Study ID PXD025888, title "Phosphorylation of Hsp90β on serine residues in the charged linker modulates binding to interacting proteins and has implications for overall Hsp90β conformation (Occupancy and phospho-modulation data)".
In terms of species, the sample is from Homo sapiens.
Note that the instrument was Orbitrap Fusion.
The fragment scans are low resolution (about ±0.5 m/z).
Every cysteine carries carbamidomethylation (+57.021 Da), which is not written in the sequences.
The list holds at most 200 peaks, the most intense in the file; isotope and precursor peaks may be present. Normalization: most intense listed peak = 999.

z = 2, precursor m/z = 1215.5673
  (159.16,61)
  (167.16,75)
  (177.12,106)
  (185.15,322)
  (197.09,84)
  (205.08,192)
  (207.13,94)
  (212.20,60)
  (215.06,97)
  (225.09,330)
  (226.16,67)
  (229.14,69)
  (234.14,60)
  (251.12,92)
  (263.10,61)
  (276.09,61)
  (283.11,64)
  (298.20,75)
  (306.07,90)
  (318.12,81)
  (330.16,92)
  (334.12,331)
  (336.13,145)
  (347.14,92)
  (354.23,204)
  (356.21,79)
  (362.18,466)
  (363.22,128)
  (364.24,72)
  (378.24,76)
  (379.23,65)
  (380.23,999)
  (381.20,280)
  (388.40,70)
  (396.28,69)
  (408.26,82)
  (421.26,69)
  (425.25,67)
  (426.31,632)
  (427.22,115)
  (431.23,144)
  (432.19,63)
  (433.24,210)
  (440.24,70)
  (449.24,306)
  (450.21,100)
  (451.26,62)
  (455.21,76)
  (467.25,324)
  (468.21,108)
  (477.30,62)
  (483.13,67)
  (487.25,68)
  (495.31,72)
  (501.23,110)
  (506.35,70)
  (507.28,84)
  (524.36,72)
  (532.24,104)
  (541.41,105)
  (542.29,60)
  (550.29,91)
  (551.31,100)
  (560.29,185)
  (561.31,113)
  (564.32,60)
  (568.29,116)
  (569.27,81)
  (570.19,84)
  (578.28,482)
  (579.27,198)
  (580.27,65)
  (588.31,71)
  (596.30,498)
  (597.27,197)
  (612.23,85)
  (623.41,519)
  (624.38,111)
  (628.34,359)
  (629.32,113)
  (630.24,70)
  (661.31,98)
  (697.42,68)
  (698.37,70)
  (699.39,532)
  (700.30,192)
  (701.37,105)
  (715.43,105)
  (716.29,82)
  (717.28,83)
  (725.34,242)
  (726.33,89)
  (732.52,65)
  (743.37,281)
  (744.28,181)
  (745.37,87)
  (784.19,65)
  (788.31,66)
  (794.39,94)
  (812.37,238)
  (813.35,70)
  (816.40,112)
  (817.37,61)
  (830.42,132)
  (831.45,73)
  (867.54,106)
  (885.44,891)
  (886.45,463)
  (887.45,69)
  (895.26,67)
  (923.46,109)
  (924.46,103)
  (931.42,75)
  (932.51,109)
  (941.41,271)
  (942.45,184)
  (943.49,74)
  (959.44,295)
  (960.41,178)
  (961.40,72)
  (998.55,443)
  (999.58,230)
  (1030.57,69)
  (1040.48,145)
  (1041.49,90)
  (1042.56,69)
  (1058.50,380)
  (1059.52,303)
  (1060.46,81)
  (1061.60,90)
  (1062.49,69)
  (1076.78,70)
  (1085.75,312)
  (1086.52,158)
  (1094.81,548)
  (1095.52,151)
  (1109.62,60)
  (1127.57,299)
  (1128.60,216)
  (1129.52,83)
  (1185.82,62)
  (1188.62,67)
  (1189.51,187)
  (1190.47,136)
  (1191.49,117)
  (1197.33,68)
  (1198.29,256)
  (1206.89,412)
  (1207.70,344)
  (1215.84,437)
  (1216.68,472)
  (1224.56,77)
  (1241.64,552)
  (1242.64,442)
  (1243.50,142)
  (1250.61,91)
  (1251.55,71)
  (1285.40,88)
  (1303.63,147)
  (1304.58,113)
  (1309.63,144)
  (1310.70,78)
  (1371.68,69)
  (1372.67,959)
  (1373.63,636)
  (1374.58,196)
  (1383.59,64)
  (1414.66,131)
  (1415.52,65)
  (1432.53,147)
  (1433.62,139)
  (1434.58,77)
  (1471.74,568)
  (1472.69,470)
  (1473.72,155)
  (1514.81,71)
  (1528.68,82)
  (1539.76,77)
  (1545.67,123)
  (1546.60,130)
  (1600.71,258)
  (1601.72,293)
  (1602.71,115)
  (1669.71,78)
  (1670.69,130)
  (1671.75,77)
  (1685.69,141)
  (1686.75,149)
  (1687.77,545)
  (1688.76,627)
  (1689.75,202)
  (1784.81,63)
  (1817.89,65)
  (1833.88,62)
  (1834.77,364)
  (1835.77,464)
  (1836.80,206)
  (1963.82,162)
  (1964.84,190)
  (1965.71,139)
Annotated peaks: 185.15 is y1, 298.20 is y2, 426.31 is y3, 541.41 is y4, 628.34 is y5, 699.39 is y6, 885.44 is y7, 998.55 is y8, 1127.57 is y9, 1241.64 is y10, 1372.67 is y11, 1471.74 is y12, 1600.71 is y13, 1687.77 is y14, 1834.77 is y15, 1963.82 is y16, 1094.81 is y18++, 380.23 is b3, 467.25 is b4, 596.30 is b5, 743.37 is b6, 830.42 is b7, 959.44 is b8, 1058.50 is b9, 1189.51 is b10, 1303.63 is b11, 1432.53 is b12, 1545.67 is b13, 167.16 is y1-H2O, 408.26 is y3-H2O, 524.36 is y4-NH3, 1109.62 is y9-H2O, 1224.56 is y10-NH3, 1669.71 is y14-H2O, 1817.89 is y15-NH3, 225.09 is b2-H2O, 362.18 is b3-H2O, 449.24 is b4-H2O, 578.28 is b5-H2O, 725.34 is b6-H2O, 812.37 is b7-H2O, 941.41 is b8-H2O, 1040.48 is b9-H2O, 1414.66 is b12-H2O, 1528.68 is b13-NH3, 1784.81 is b15-H2O, 215.06 is a2, 568.29 is a5, 715.43 is a6, 931.42 is a8, 1030.57 is a9, 1206.89 is prec-H2O++, 159.16 is W immonium, 363.22 is b3-H2O M+1, 381.20 is b3 M+1, 427.22 is y3 M+1, 450.21 is b4-H2O M+1, 468.21 is b4 M+1, 579.27 is b5-H2O M+1, 597.27 is b5 M+1, 629.32 is y5 M+1, 700.30 is y6 M+1, 726.33 is b6-H2O M+1, 831.45 is b7 M+1, 886.45 is y7 M+1, 942.45 is b8-H2O M+1, 960.41 is b8 M+1, 999.58 is y8 M+1, 1041.49 is b9-H2O M+1, 1059.52 is b9 M+1, 1128.60 is y9 M+1, 1190.47 is b10 M+1, 1242.64 is y10 M+1, 1304.58 is b11 M+1, 1373.63 is y11 M+1, 1433.62 is b12 M+1, 1472.69 is y12 M+1, 1546.60 is b13 M+1, 1601.72 is y13 M+1, 1688.76 is y14 M+1, 1835.77 is y15 M+1, 1964.84 is y16 M+1
Peptide call: ELHSEFSEVMNEIWASDQIR[+10.0083]
How sure: very high, 99%
PTMs: a heavy SILAC label on R20; Precursor mass error: +0.1 ppm; Backbone bonds with an ion: 18 of 19; Source protein: Trifunctional enzyme subunit alpha, mitochondrial (HADHA, P40939); Protein positions: 67-86; Organism: Homo sapiens; Neutral mass: 2429.120 Da